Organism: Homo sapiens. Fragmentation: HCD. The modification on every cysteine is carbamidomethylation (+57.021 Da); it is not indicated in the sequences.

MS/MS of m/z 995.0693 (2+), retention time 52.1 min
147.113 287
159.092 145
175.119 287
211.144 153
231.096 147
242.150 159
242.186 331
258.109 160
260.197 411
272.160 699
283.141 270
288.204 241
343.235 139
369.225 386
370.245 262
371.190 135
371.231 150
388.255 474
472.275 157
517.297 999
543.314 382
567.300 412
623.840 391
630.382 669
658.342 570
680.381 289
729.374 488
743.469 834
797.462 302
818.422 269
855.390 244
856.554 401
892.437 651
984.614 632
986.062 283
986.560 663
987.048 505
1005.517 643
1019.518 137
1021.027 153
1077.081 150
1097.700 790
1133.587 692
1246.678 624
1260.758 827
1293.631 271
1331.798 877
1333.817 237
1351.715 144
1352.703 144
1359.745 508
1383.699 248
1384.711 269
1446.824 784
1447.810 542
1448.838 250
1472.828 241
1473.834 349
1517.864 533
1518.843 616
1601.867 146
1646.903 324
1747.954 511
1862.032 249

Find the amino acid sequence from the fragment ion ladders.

Given a precursor m/z of 995.0693 and a charge of 2+, the neutral mass equals 1988.124 Da.

With water plus a proton (19.018) as the starting point, the y ladder from the C-terminus reads:
y1 147.113: +128.095 = K
y2 260.197: +113.084 = L/I
y3 388.255: +128.058 = Q
y4 517.297: +129.042 = E
y5 630.382: +113.085 = L/I
y6 743.469: +113.087 = L/I
y7 856.554: +113.085 = L/I
y8 984.614: +128.060 = Q
y9 1097.700: +113.086 = L/I
y10 1260.758: +163.058 = Y
y11 1331.798: +71.040 = A
y12 1446.824: +115.026 = D
y13 1517.864: +71.040 = A
y14 1646.903: +129.039 = E
y15 1747.954: +101.051 = T
Between the last y ion and the whole peptide (MH+): 241.18 = a mass that would fit K + L/I

b ladder, read from the N-terminal end, beginning with a proton (1.007):
b2 242.186: +241.179 = a mass that would fit K + L/I
b3 343.235: +101.049 = T
b4 472.275: +129.040 = E
b5 543.314: +71.039 = A
b6 658.342: +115.028 = D
b7 729.374: +71.032 = A
b8 892.437: +163.063 = Y
b9 1005.517: +113.080 = L/I
b10 1133.587: +128.070 = Q
b11 1246.678: +113.091 = L/I
b12 1359.745: +113.067 = L/I
b13 1472.828: +113.083 = L/I
b14 1601.867: +129.039 = E
Remaining mass between the last b ion and MH+ - H2O: 369.25 = an unresolved gap

Sequence with mass gaps: [gap 241.179]TEADAYLQLLLEQLK. Mass does not tell L from I, so L stands for either.

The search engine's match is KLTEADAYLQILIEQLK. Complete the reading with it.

Gap 241.179 -> KL (241.179)
Calculated mass 1988.119 Da; observed 1988.124 Da.

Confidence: 99%
Peak annotations: [(517.297, "y4"), (1331.798, "y11"), (743.469, "y6"), (1260.758, "y10"), (1097.700, "y9"), (1446.824, "y12"), (1133.587, "b10"), (630.382, "y5"), (986.560, "p-17^2"), (892.437, "b8"), (1005.517, "b9"), (984.614, "y8"), (1246.678, "b11"), (658.342, "b6"), (1517.864, "y13"), (1747.954, "y15"), (1359.745, "b12"), (729.374, "b7"), (388.255, "y3"), (567.300, "b10^2"), (260.197, "y2"), (856.554, "y7"), (623.840, "b11^2"), (543.314, "b5"), (1473.834, "b13 13C"), (242.186, "b2"), (1646.903, "y14"), (680.381, "b12^2"), (147.113, "y1"), (986.062, "p-18^2"), (370.245, "y3-18"), (1472.828, "b13"), (258.109, "int. EQ"), (242.150, "int. LQ"), (472.275, "b4"), (371.231, "y3-17"), (231.096, "int. TE"), (1601.867, "b14"), (343.235, "b3"), (371.190, "int. IEQ")]